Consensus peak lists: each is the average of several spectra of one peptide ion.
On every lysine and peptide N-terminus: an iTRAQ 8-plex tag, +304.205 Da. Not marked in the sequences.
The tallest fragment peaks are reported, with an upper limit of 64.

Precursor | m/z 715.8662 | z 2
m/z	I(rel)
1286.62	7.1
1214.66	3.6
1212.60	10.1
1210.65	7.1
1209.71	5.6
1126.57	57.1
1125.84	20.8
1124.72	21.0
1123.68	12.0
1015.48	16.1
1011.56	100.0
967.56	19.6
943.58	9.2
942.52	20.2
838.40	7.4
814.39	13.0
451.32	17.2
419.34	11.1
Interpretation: IAEGYEMASR
Confidence: 0.90
Elemental formula: C54[13C]7H99N16[15N]O20S; Explained intensity: 16%; From protein: T-complex protein 1 subunit epsilon (CCT5, O04450); Position in protein: 129-138; Protein's organism: Arabidopsis thaliana
Fragment annotation:
838.40: b(5)
942.52: y(8)
943.58: y(8) M+1
967.56: b(6)

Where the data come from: The sample was taken from Arabidopsis thaliana. Acquired with CID fragmentation. Low-resolution MS/MS; allow 0.5 m/z on fragment masses.